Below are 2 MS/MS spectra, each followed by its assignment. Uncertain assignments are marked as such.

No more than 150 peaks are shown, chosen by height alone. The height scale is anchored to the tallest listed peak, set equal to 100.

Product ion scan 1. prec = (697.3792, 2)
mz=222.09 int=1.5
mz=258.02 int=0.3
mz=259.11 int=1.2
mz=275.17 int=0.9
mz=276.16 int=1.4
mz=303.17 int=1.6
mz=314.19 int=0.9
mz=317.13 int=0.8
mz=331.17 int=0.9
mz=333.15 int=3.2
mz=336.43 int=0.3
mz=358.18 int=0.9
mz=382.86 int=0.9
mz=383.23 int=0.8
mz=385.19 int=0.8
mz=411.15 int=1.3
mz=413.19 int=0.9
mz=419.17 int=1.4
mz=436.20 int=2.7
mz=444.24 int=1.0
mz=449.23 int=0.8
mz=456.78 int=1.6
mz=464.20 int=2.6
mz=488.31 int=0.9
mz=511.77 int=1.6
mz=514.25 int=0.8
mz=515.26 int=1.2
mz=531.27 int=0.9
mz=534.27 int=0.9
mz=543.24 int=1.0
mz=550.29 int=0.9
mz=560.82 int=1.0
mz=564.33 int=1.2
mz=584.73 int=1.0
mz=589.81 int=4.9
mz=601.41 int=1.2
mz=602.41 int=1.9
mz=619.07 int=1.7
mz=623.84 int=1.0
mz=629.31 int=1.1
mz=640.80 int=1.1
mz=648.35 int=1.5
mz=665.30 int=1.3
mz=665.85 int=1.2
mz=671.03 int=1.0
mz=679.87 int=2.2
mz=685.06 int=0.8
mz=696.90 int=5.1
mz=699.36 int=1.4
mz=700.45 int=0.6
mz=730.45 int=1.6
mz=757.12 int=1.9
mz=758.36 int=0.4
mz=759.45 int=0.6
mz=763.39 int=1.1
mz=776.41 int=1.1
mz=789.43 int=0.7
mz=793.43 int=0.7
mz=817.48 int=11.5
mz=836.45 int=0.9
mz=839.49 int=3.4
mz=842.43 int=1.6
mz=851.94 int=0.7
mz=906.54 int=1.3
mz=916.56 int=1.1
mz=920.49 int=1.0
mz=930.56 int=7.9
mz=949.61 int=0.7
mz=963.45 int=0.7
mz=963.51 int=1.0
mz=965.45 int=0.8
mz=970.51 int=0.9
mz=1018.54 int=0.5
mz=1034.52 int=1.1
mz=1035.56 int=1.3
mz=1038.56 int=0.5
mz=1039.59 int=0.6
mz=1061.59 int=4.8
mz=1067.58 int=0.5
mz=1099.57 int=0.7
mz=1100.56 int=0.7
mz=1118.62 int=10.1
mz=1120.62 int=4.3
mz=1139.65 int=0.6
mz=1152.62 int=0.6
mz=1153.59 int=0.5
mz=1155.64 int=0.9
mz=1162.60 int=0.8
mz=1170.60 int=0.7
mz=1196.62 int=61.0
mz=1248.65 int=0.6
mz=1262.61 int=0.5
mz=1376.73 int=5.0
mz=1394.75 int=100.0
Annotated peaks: 259.11 b2-NH3, 333.15 b3, 436.20 a4, 456.78 y7-H2O++, 464.20 b4, 488.31 y3, 601.41 y4, 623.84 y10++, 730.45 y5, 817.48 y6, 930.56 y7, 1061.59 y8, 1118.62 y9
Assignment: FQGMISELK(+86.04)VR (confidence 75%)

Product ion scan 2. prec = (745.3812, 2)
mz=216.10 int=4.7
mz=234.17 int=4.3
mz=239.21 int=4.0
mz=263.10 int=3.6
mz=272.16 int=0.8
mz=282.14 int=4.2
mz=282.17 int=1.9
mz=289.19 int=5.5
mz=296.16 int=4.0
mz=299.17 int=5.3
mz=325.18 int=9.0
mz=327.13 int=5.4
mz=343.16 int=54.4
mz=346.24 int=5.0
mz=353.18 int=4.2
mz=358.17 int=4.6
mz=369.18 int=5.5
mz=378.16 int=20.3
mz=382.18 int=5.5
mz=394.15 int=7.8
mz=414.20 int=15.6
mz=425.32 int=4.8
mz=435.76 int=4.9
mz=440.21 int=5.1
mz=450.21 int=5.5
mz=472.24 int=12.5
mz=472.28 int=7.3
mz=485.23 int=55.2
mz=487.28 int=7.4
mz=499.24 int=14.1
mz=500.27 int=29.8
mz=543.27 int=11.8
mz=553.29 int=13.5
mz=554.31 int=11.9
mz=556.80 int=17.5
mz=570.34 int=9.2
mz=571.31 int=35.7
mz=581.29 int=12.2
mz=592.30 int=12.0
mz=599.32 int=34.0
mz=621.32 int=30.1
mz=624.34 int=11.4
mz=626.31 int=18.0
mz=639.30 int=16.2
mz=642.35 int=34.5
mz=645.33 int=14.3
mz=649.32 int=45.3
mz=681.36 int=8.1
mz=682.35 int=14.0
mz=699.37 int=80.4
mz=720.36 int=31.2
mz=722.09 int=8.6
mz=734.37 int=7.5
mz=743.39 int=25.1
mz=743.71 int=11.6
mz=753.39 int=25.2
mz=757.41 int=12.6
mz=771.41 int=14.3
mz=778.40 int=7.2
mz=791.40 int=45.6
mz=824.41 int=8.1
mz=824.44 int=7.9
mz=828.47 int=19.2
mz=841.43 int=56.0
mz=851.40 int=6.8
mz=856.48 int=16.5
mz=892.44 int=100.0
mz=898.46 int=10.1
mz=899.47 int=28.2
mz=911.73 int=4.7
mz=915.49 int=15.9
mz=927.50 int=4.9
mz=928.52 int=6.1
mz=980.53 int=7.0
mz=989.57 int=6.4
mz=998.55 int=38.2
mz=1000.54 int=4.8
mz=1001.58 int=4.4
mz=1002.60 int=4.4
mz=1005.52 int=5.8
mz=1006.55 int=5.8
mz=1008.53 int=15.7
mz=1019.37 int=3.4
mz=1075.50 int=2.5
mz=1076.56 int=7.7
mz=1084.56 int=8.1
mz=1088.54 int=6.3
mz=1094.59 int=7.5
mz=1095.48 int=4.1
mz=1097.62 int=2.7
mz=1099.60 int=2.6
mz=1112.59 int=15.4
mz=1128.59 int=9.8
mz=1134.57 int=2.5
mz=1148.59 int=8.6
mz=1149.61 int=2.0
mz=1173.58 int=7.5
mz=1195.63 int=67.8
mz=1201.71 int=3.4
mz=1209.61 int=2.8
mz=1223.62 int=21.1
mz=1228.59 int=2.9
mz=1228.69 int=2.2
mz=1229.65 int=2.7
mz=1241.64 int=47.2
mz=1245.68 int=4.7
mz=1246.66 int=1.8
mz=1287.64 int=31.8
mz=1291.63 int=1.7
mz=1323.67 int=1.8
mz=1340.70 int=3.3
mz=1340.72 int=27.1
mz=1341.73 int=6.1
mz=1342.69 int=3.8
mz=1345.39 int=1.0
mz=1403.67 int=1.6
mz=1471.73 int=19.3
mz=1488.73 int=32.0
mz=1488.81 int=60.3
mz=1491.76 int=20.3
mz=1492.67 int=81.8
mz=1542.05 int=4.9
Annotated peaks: 216.10 a2, 272.16 int. GK(+86.04), 343.16 b3, 378.16 y3, 414.20 b4, 472.24 int. AGK(+86.04)E, 485.23 b5, 500.27 int. GK(+86.04)EV, 556.80 b11++, 581.29 b6-NH3, 592.30 y4, 621.32 b12++, 649.32 y5, 681.36 b7-H2O, 699.37 b7, 720.36 y6, 753.39 b8-NH3, 791.40 y7, 824.41 b9-NH3, 841.43 b9, 892.44 y8, 898.46 b10, 1005.52 y9, 1076.56 y10, 1094.59 b11-H2O, 1112.59 b11, 1223.62 b12-H2O, 1229.65 y12-NH3, 1241.64 b12, 1246.66 y12, 1323.67 b13-NH3, 1340.72 b13, 1341.73 b13 isotope
Assignment: NEVAALTAAGK(+86.04)EVM (confidence 90%)

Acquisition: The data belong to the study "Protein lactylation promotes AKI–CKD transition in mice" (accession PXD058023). Source species: Mus musculus. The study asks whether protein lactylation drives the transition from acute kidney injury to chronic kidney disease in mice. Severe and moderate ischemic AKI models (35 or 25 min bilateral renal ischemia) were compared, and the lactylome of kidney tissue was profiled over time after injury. For digestion, trypsin was used. Measured on timsTOF Pro. Fragments with a clear isotope pattern were recalculated as singly charged ions.